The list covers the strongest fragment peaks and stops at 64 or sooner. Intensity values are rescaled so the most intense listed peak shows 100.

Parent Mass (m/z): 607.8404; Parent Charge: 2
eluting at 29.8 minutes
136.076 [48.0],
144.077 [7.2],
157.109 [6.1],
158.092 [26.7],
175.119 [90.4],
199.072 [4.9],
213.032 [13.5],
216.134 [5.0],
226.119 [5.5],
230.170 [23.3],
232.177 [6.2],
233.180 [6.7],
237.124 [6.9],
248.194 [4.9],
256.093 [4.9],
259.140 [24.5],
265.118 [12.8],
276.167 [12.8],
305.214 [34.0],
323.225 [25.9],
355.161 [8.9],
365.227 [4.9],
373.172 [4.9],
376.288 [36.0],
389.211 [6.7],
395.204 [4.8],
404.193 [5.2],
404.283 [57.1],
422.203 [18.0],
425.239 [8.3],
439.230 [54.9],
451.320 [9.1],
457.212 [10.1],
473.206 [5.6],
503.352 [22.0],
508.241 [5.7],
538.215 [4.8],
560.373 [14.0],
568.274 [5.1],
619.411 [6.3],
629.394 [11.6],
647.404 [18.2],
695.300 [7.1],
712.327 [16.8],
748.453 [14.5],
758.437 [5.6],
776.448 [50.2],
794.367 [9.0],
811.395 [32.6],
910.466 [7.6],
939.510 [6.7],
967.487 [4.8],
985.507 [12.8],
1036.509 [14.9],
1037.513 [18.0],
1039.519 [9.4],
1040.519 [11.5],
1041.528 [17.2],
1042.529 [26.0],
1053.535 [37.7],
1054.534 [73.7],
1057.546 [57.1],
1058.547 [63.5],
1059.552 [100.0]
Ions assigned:
y1: 175.119
y2: 276.167
y3: 439.230
y4: 568.274
y6: 712.327
y7: 811.395
b1: 404.283
b2: 503.352
b3: 560.373
b4: 647.404
b5: 776.448
b6: 939.510
y1-H2O: 157.109
y1-NH3: 158.092
y2-NH3: 259.140
y3-NH3: 422.203
y6-NH3: 695.300
y7-NH3: 794.367
b4-H2O: 629.394
b5-H2O: 758.437
a1: 376.288
a4: 619.411
a5: 748.453
int(YT-CO): 237.124
int(YT): 265.118
int(VGSE): 373.172
imm. Y: 136.076
whole tag: 305.214
First choice: [+304.2071]-VVGSEYTR (0.99)
Matched intensity: 51%; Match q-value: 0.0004; From protein: MAU2 chromatid cohesion factor homolog (Mau2, Q9D2X5); Location: 183-190; Measured neutral mass: 1213.666 Da; Order taken from the database: none

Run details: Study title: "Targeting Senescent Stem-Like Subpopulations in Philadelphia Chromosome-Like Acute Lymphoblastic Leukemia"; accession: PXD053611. The sample was obtained from Mus musculus. Conditions of this sample: run type: fraction series; material: leukemia cells from xenograft; health: CRLF2-rearranged Ph-like B-cell acute lymphoblastic leukemia; treatment: ruxolitinib in vivo; extract: TiO2 phosphopeptide enrichment; mixed channels: ruxolitinib 0, 3, 7, 28, 56 days in two xenograft models; fraction: 16. The protein sample was treated with trypsin for digestion. How were the spectra acquired? On Q Exactive HF, using HCD.